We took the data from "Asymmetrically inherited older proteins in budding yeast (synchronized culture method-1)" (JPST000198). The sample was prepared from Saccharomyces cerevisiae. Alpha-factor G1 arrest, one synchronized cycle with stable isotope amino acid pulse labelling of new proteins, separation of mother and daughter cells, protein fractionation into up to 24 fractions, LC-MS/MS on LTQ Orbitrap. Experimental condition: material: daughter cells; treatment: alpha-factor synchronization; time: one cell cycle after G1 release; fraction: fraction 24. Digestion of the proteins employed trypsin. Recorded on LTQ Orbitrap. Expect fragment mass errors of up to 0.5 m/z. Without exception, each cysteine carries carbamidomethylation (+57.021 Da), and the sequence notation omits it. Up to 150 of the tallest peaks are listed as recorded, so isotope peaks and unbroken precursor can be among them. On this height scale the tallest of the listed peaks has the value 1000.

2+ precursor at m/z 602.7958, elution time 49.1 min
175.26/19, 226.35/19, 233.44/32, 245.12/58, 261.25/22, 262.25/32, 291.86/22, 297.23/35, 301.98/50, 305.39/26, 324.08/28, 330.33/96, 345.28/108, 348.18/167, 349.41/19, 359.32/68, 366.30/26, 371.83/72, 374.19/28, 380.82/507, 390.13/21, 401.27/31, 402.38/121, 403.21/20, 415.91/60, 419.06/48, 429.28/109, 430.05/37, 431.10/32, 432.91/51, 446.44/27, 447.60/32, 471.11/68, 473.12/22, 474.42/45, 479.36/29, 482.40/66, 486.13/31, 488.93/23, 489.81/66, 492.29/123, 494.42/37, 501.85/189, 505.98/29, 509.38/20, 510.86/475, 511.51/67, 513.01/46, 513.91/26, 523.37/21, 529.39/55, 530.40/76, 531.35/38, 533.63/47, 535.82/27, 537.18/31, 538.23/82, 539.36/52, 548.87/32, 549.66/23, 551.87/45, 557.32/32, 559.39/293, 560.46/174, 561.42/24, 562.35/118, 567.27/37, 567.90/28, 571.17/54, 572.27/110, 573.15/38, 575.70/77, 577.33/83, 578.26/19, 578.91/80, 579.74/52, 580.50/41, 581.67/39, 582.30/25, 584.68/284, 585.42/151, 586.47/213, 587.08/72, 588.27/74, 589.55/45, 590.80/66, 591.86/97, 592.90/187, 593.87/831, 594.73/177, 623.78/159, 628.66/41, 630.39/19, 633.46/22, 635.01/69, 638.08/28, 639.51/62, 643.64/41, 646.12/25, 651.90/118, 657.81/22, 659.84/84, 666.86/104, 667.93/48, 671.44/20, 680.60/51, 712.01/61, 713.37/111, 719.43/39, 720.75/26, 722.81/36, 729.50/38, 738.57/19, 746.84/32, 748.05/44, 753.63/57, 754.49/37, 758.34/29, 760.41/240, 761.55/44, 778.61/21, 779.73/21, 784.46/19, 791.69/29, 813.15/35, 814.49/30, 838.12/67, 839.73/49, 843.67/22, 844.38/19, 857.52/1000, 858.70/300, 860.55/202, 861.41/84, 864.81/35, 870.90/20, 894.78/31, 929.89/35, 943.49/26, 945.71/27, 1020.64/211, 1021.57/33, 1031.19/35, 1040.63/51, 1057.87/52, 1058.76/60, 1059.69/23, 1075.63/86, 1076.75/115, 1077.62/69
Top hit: SPYPHMFPTK
Chance of being right: 99%
Competing matches: none found
Mods: none
Molecular formula: C57H81N13O14S
Calculated monoisotopic mass: 1203.5747 Da
Precursor mass error: +2.0 ppm
Bond coverage: 7 of 9
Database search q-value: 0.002
Source protein: Thiosulfate sulfurtransferase TUM1 (TUM1, Q08686)
Stretches of unproven order: P8-K10
Peaks accounted for: 330.33 [b3-H2O], 345.28 [y3], 348.18 [b3], 380.82 [y6^2], 429.28 [y7^2], 492.29 [y4], 501.85 [y8-H2O^2], 510.86 [y8^2], 559.39 [y9^2], 582.30 [b5], 593.87 [prec-H2O^2], 713.37 [b6], 760.41 [y6], 761.55 [y6+i], 857.52 [y7], 858.70 [y7+i], 860.55 [b7], 861.41 [b7+i], 1020.64 [y8], 1021.57 [y8+i]